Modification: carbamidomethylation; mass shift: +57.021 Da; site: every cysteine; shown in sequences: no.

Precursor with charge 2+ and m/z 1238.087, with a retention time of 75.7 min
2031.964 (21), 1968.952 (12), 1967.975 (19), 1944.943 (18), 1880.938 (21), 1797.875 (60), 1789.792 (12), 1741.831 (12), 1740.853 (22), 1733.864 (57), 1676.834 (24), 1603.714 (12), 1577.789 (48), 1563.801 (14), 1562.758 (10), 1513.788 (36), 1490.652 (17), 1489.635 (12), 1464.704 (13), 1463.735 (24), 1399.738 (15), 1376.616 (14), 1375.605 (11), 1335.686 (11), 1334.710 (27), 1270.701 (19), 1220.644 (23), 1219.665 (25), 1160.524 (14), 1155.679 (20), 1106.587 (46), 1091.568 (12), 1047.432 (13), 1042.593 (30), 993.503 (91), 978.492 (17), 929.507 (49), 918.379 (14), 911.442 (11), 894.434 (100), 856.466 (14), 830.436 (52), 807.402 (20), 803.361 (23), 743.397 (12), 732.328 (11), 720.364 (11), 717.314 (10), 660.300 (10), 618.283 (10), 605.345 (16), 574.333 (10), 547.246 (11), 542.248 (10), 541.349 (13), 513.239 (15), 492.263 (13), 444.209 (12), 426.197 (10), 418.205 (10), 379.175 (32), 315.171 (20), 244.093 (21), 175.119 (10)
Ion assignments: 175.12 [y1+]; 379.18 [y3+]; 492.26 [y4+]; 605.35 [y5+]; 720.36 [y6+]; 807.40 [y7+]; 894.43 [y8+]; 993.50 [y9+]; 1106.59 [y10+]; 1219.67 [y11+]; 1334.71 [y12+]; 1463.74 [y13+]; 1577.79 [y14+]; 1740.85 [y15+]; 1797.88 [y16+]; 1944.94 [y17+]; 2031.96 [y18+]; 315.17 [b4+]; 444.21 [b5+]; 541.35 [y5-CH4SO+]; 830.44 [y8-CH4SO+]; 929.51 [y9-CH4SO+]; 1042.59 [y10-CH4SO+]; 1155.68 [y11-CH4SO+]; 1270.70 [y12-CH4SO+]; 1399.74 [y13-CH4SO+]; 1513.79 [y14-CH4SO+]; 1733.86 [y16-CH4SO+]; 1880.94 [y17-CH4SO+]; 1967.98 [y18-CH4SO+]; 426.20 [b5-H2O+]; 513.24 [b6-H2O+]; 660.30 [b7-H2O+]; 717.31 [b8-H2O+]; 244.09 [int. NE]
First choice: AAATESFGYNEDLIVSSDIIGM(ox)R - 0.99
PTMs: oxidation on M22 | Formula: C106H167N27O39S | Calculated mass: 2474.1635 Da | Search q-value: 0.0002 | Protein match: Glyceraldehyde-3-phosphate dehydrogenase (gap, D8DZJ1) | Residues: 271-293 | Precursor neutral mass: 2474.159 Da

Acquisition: Sample species: Segatella baroniae B14. Sample details: strain: B14; material: cells; medium: M2-B. The protease used was trypsin. These are HCD spectra acquired on Q Exactive HF.